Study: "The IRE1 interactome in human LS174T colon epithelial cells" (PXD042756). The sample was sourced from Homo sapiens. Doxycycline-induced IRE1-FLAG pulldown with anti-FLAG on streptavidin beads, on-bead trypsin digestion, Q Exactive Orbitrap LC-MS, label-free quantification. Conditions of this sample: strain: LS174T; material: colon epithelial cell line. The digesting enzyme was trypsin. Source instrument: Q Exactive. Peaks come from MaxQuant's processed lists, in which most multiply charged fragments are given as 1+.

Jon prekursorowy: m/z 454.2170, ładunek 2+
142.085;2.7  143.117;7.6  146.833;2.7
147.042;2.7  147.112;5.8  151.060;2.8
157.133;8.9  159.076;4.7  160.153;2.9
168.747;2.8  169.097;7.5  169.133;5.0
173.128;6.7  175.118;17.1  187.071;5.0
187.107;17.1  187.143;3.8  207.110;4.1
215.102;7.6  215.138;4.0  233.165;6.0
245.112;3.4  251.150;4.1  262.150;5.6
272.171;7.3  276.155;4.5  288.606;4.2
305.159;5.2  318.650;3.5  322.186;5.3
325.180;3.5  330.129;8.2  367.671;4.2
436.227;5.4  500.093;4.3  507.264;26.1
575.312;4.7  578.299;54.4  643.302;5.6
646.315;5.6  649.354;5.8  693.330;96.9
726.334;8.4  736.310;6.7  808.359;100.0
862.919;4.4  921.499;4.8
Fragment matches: int DA-CO = 159.076 | y1 = 175.118 | int DA = 187.071 | a2 = 187.107 | b2 = 215.102 | y2-NH3 = 305.159 | y2 = 322.186 | b3 = 330.129 | y3 = 436.227 | y4 = 507.264 | y5 = 578.299 | y6 = 693.330 | y7 = 808.359
Peptide matches:
#1 VDDAANFR | firm
PTMs: none
Molecular formula: C38H58N12O14
Mass error: -0.1 ppm
Share of listed intensity explained: 68%
Organism: Homo sapiens
Precursor neutral mass: 906.419 Da